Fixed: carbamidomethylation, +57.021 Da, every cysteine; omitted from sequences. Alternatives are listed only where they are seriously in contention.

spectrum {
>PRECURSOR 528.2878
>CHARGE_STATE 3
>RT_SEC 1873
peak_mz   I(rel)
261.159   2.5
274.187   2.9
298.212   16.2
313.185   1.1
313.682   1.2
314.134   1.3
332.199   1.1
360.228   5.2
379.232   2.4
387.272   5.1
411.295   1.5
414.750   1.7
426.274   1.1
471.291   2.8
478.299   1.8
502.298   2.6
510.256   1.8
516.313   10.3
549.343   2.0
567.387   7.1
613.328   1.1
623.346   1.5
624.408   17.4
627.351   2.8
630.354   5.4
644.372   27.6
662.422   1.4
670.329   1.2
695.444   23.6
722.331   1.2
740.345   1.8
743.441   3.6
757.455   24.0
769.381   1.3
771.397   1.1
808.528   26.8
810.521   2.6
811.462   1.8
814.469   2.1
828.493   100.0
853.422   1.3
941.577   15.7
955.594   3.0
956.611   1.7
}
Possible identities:
1) VAGAAAEAGAALQDVLR: very likely, 90%
Monoisotopic mass: 1581.8475 Da; Share of listed intensity explained: 6%; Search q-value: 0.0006; Source protein: Dihydroxyacetone kinase family protein (MXAN_0618, Q1DEN7); Location: 162-178; Organism: Myxococcus xanthus; Observed mass: 1581.842 Da
Fragment assignments: y3 (387.27), y4 (502.30), y5-NH3 (613.33), y5 (630.35), y6 (743.44), b10 (769.38), y7 (814.47)
Apparently also in the isolation window: ILALQELVR [z=2] - y2 (274.19), b3 (298.21), b4 (411.30), y4 (516.31), y5 (644.37), y6 (757.46), y7 (828.49), y8 (941.58)

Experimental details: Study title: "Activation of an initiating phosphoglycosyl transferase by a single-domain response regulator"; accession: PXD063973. The biological material was derived from Myxococcus xanthus DK 1622. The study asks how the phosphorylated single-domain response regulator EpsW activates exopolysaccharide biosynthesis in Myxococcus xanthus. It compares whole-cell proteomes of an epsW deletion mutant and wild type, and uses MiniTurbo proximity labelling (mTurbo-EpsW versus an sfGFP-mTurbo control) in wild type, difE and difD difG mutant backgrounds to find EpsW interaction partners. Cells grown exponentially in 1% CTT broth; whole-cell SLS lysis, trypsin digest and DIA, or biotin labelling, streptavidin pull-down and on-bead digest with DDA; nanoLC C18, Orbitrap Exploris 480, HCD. The sample: strain: DK1622 background; material: cells. Enzymatic digestion was performed using trypsin. Spectra were acquired by HCD fragmentation; the instrument was Orbitrap Exploris 480.